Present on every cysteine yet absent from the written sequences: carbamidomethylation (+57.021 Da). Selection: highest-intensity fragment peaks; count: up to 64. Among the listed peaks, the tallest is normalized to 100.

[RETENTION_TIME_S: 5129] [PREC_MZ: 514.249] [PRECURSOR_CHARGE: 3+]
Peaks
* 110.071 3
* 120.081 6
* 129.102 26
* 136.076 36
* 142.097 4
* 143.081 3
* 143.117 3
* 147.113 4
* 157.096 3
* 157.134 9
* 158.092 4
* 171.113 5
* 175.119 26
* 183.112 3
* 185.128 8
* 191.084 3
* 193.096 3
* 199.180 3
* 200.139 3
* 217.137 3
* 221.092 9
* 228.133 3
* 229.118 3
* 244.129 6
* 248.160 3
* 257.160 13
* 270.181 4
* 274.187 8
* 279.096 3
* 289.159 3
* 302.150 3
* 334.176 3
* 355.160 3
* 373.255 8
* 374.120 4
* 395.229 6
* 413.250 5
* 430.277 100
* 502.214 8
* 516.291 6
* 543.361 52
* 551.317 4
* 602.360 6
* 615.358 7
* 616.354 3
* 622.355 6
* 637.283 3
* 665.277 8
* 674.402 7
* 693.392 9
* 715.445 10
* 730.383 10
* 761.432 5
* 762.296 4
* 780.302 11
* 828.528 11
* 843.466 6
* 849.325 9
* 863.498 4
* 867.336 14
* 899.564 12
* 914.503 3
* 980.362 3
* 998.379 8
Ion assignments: 175.119 y1, 274.187 y2, 373.255 y3, 430.277 y4, 543.361 y5, 674.402 y6, 761.432 y7, 244.129 b2, 502.214 b4, 665.277 b5, 780.302 b6, 867.336 b7, 998.379 b8, 158.092 y1-NH3, 257.160 y2-NH3, 413.250 y4-NH3, 355.160 b3-H2O, 762.296 b6-H2O, 849.325 b7-H2O, 980.362 b8-H2O, 637.283 a5, 129.102 internal GV-CO, 143.117 internal LG-CO, 157.096 internal GV, 171.113 internal LG, 270.181 internal LGV, 279.096 internal YD, 374.120 internal DEE, 136.076 Imm-Y
Proposed sequence: KDEEYDSMLGVVR
Estimated confidence: 99%
Competing matches: none close
Modified residues: none
Elemental formula: C65H105N17O24S
Calculated monoisotopic mass: 1539.7239 Da
Intensity explained: 68%
Backbone bonds with an ion: 10 of 12
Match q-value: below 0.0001
Order not fixed by the main ion series: K1-D2
Apparently also in the isolation window: YGLAAGVFTK (2+), giving 147.113 y1, 221.092 b2, 248.160 y2, 334.176 b3, 395.229 y3, 551.317 y5, 622.355 y6, 693.392 y7, 863.498 y9

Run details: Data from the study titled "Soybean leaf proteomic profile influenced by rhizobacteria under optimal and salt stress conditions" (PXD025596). The biological material was derived from Glycine max. The protease used was trypsin. The instrument in this experiment was Q Exactive HF.